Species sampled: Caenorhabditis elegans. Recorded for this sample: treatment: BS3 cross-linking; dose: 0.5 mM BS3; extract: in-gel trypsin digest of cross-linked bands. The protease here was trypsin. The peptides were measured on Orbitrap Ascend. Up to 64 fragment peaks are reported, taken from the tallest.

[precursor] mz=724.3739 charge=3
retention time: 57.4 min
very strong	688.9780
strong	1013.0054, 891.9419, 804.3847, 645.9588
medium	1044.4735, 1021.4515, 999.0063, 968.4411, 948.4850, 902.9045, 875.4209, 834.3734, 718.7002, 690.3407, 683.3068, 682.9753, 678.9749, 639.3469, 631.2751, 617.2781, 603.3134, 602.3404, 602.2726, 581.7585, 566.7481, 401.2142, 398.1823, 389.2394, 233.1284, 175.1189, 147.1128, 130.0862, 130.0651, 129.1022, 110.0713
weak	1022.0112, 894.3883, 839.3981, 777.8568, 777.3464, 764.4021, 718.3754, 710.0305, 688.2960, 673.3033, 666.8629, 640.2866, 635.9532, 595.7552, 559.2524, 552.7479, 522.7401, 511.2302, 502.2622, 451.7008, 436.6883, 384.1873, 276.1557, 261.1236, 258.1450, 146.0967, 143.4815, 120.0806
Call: (+26.02)-NDANIREEPVRFLSDLEK
Chance of being right: 0.30
Other candidates: none
Precursor neutral mass: 2170.100 Da
Ions assigned:
891.9419 b15^2
1013.0054 b17^2
948.4850 b16^2
718.7002 precursor-NH3^3
639.3469 y16^3
147.1128 y1
389.2394 y3
129.1022 y1-H2O
602.3404 y10^2
130.0862 y1-NH3
968.4411 b8
666.8629 y11^2
120.0806 F immonium
258.1450 y2-H2O
276.1557 y2
839.3981 b7
718.3754 precursor-H2O^3